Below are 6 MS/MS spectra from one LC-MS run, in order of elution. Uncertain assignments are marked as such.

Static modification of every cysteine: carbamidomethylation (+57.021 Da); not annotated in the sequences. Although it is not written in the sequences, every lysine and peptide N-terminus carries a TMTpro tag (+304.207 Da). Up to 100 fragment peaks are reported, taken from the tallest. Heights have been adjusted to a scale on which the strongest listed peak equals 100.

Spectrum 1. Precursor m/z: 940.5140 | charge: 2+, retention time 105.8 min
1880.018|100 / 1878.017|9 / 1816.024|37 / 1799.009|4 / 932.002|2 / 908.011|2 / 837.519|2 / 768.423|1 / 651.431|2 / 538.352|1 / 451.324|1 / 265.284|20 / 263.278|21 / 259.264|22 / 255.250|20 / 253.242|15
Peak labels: {"y1 +K": 451.324, "y2 +S": 538.352, "y3 +I": 651.431, "y4 +W": 837.519, "b4": 768.423, "precursor-NH3++": 932.002, "precursor": 1880.018}
Top hit: STFQQM(ox)WISK, probability 90%
Calculated monoisotopic mass: 1879.0159 Da | Matched intensity: 42% | Precursor neutral mass: 1879.013 Da | Peptide ends: one end was not made by the enzyme

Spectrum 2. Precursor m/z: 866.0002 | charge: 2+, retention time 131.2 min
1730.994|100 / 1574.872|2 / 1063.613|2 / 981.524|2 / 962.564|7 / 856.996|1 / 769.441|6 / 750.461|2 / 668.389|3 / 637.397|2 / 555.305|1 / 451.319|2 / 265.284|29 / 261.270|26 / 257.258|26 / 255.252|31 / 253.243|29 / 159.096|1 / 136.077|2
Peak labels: {"y1 +K": 451.319, "y2 +W": 637.397, "y5 +PDL": 962.564, "y6 +T": 1063.613, "b2 +SY": 555.305, "b3 +L": 668.389, "b4 +T": 769.441, "b6 +PD": 981.524, "precursor-H2O++": 856.996, "precursor": 1730.994, "Imm-Y": 136.077}
Top hit: SYLTPDLWK, probability 90%
Calculated monoisotopic mass: 1729.9900 Da | Matched intensity: 47% | Precursor neutral mass: 1729.986 Da | Peptide ends: one end was not made by the enzyme

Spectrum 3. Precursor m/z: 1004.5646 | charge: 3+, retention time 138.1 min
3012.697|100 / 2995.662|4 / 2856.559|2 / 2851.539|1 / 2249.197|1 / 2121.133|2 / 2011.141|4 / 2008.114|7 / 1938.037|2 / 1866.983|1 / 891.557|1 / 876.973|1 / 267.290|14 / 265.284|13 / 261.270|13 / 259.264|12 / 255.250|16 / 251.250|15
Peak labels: {"y5": 891.557, "b16": 2121.133, "b17 +Q": 2249.197}
Top hit: GLGADGLDKDAM(ox)N(-nh3)AAIQQAIK, probability 30%; or something else, probability 70%
Precursor neutral mass: 3010.672 Da

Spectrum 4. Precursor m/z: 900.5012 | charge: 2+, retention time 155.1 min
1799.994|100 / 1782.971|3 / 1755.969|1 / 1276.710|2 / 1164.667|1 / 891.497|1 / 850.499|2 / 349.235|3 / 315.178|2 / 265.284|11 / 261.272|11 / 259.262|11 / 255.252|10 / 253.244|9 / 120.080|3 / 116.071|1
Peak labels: {"precursor-H2O++": 891.497, "precursor": 1799.994, "Imm-F": 120.080}
Top hit: STANNLFALELFR, probability 60%; or something else, probability 40%
Precursor neutral mass: 1798.988 Da

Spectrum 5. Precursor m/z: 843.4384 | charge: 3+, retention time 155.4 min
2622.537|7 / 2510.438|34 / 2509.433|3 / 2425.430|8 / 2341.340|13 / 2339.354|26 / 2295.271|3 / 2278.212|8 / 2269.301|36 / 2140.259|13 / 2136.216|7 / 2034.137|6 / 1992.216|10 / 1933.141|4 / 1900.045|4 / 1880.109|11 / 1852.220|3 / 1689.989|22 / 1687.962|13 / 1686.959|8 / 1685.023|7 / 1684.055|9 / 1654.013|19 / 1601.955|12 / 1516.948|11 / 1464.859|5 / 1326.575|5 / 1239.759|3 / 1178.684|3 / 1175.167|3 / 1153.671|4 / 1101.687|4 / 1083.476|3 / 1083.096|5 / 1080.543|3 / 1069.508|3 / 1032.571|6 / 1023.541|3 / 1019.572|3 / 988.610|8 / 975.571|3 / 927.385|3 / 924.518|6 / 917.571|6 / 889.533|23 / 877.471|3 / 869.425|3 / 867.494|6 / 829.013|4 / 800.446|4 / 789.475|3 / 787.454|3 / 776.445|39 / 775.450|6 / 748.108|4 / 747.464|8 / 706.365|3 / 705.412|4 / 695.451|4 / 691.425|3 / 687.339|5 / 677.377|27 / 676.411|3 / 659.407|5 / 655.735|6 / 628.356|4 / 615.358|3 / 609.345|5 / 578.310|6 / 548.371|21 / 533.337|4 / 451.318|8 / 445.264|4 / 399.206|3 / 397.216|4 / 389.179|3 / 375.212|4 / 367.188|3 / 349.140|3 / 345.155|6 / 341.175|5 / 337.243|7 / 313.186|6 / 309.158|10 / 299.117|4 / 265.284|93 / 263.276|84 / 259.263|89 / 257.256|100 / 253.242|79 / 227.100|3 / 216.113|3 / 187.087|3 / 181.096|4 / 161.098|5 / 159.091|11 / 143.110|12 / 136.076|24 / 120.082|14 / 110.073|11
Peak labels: {"y9": 927.385, "y10 +R": 1083.476, "y12 +GW": 1326.575, "b3 +TGD": 578.310, "b4 +V": 677.377, "b5 +V": 776.445, "b6 +I": 889.533, "b7 +V": 988.610, "b8 +L": 1101.687, "b12": 1601.955, "b16": 1900.045, "b19 +YTN": 2278.212, "b17-NH3++": 1023.541, "Imm-Y": 136.076, "Imm-W": 159.091}
Top hit: TGDVVIVLTGWRPGSGYTNTM, probability 99%
Calculated monoisotopic mass: 2527.3065 Da | Matched intensity: 15% | Precursor neutral mass: 2527.293 Da | Peptide ends: one end was not made by the enzyme

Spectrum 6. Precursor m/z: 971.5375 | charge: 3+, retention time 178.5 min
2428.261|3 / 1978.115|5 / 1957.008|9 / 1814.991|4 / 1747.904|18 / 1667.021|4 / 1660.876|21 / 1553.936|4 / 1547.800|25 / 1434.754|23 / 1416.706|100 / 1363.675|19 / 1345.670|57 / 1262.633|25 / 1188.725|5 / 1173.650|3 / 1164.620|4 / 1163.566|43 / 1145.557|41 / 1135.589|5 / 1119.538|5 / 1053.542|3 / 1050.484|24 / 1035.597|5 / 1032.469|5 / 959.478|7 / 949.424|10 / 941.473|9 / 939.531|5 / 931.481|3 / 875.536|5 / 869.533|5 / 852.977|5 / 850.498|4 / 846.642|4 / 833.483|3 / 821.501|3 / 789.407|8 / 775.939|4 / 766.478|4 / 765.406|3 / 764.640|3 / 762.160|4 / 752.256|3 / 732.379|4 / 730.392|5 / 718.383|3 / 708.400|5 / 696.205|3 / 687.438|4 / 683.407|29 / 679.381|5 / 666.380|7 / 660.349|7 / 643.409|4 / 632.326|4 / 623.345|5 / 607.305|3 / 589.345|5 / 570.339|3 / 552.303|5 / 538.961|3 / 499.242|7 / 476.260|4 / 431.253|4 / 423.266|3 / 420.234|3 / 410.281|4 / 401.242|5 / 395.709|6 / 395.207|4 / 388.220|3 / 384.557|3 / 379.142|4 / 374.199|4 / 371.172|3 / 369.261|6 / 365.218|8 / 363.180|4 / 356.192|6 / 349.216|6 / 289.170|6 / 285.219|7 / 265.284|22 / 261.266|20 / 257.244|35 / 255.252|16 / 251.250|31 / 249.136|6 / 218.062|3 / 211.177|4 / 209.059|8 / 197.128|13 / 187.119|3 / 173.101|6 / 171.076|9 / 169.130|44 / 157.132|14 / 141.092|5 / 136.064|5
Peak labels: {"y3 +QNL": 374.199, "y6 +PVL": 683.407, "b1 +D": 420.234, "b5": 732.379, "b6 +G": 789.407, "b7 +C": 949.424, "b8 +T": 1050.484, "b9 +I": 1163.566, "b10 +V": 1262.633, "b11 +T": 1363.675, "b13 +AL": 1547.800, "b14 +L": 1660.876, "b15 +S": 1747.904, "y3-H2O": 356.192, "y6-NH3": 666.380, "y10-NH3": 1035.597, "b8-H2O": 1032.469, "b9-H2O": 1145.557, "b11-H2O": 1345.670, "b12-H2O": 1416.706, "PV internal": 197.128}
Top hit: DGPSAGCTIVTALLSLALGQPVLQNL, probability 99%
Calculated monoisotopic mass: 2911.6013 Da | Matched intensity: 47% | Protein: Lon protease homolog, mitochondrial (Lonp1, A0A9J7G0I4) | Precursor neutral mass: 2911.591 Da | Peptide ends: one end was not made by the enzyme

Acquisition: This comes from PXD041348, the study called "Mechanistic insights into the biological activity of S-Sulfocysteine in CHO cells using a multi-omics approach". This sample is of Cricetulus griseus origin. The sample: run type: fraction series; strain: CHO-K1 GS; material: cells; extract: tryptic peptides, high pH reversed-phase fraction; fraction: fraction 4. Digest: trypsin. MS used: timsTOF Pro.